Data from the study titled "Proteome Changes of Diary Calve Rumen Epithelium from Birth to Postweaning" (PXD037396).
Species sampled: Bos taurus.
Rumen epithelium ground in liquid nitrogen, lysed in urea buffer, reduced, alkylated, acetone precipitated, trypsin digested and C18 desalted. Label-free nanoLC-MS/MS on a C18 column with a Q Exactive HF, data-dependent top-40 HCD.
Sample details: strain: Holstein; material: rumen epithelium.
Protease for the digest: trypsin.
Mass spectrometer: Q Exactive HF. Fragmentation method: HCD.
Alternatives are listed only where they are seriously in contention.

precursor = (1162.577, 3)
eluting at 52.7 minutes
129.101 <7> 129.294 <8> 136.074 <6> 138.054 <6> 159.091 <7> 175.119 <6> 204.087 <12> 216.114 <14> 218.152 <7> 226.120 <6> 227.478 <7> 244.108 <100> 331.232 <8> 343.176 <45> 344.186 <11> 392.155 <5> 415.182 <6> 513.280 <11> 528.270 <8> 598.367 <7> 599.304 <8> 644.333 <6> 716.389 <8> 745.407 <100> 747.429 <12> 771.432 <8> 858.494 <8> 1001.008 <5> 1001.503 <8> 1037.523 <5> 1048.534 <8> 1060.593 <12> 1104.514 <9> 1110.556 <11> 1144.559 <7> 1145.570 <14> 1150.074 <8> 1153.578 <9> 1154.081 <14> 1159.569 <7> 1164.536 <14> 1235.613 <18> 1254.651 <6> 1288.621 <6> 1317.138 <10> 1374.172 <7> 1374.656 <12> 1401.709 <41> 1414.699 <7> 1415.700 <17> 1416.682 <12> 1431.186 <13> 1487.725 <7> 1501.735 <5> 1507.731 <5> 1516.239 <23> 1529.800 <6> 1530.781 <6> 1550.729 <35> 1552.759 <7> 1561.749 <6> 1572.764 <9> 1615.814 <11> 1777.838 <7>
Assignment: GWVLGINNYYSFASQQQKPEDTTIPSTELAK 45%; alternatively GWVLGLNNYYSFASQQQKPEDTTIPSTELAK 45%
I/L variants: identical fragment masses.
Labelled peaks, taking the likeliest candidate: [(244.108, "b2"), (745.407, "y7"), (343.176, "b3"), (1401.709, "y13"), (1154.081, "y21²⁺ 13C"), (216.114, "a2"), (1060.593, "y10"), (513.280, "b5"), (1153.578, "y21²⁺"), (1572.764, "b14"), (1001.503, "y18²⁺ 13C"), (599.304, "internal PSTELA"), (331.232, "y3"), (858.494, "y8"), (528.270, "internal PSTEL"), (218.152, "y2"), (159.091, "imm(W)"), (1144.559, "y21-H2O²⁺"), (129.101, "y1-H2O"), (136.074, "imm(Y)"), (415.182, "internal PSTE"), (1529.800, "y14"), (392.155, "internal NNY"), (1001.008, "y18²⁺")]